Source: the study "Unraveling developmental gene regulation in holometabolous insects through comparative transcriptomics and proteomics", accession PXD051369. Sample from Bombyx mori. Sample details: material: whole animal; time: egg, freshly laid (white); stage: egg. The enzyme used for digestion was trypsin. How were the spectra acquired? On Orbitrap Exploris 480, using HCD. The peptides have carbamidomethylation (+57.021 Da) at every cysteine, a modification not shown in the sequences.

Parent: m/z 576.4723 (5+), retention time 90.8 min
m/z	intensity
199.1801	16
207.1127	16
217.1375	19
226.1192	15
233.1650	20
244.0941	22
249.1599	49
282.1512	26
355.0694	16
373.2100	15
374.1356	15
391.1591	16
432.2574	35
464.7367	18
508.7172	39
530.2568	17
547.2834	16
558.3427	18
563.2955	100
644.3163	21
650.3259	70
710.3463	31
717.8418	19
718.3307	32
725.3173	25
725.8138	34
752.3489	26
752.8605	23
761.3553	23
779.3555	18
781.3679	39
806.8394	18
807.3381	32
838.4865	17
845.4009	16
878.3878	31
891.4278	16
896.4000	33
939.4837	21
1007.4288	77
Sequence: AIVM[Oxidation]AHAPDHVEFSVSFQDMSPQYR
Confidence: 0.90
Lower-ranked matches: none
Modifications: oxidation on M4
Formula: C127H188N34O39S2
Monoisotopic mass: 2877.3214 Da
Error: +1.3 ppm
Matched intensity: 50%
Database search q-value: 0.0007
Observed mass: 2877.325 Da
Annotated peaks:
226.1192 → internal PQ
244.0941 → internal QD
282.1512 → y(4)++
391.1591 → internal FQD
530.2568 → b(10)++
563.2955 → y(4)
644.3163 → b(12)++
650.3259 → y(5)
717.8418 → b(13)++
752.3489 → b(14)-H2O++
761.3553 → b(14)++
781.3679 → y(6)
845.4009 → b(16)-H2O++
878.3878 → y(7)-H2O
896.4000 → y(7)
1007.4288 → y(8)-NH3